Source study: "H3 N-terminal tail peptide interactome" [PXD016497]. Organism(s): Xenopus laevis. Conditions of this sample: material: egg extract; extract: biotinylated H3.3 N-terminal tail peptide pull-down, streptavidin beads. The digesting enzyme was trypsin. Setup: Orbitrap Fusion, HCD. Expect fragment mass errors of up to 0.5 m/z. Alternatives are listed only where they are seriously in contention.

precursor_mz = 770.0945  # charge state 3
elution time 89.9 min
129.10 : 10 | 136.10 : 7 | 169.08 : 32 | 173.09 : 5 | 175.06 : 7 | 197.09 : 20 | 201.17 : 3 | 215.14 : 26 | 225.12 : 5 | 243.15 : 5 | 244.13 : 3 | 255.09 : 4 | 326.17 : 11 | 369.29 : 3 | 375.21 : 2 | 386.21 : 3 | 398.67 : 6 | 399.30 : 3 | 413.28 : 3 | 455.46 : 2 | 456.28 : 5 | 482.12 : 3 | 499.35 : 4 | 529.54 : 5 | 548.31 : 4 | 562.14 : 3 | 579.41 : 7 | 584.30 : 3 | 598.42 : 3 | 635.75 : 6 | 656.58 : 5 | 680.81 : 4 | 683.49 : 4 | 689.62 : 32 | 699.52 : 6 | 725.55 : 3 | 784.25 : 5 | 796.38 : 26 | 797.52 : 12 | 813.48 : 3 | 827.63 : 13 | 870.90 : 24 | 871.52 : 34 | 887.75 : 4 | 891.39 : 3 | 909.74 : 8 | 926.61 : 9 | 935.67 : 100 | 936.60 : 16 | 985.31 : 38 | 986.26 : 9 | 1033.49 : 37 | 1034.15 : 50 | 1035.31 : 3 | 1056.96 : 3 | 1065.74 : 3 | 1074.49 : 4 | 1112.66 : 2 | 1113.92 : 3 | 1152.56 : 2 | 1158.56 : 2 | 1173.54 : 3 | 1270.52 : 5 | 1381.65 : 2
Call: ELPVESDGAVRFVLPTVLNPR
ID confidence: almost certain, 98%
Lower-ranked matches: -
Mods: none
Elemental formula: C104H170N28O31
Monoisotopic mass: 2307.2587 Da
Mass error: +1.3 ppm
Cleavages seen: 10 of 20
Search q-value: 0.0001
Neutral mass: 2307.262 Da
Residues whose order the peaks leave open: E1-L2, S6-V10, R11-V13, L14-P15, V17-L18, N19-P20
Peak identities:
ion	m/z
y(1)	175.06
a(2)	215.14
b(2)-H2O	225.12
b(2)	243.15
y(3)-NH3	369.29
y(3)	386.21
y(8)++	455.46
y(5)	598.42
y(11)++	656.58
y(19)+++	689.62
y(6)	699.52
y(7) or b(15)-H2O++	796.38
y(15)++ or b(8)	827.63
y(16)++	870.90
y(8)	909.74
y(17)-H2O++	926.61
y(17)++	935.67
y(18)++	985.31
y(19)++	1033.49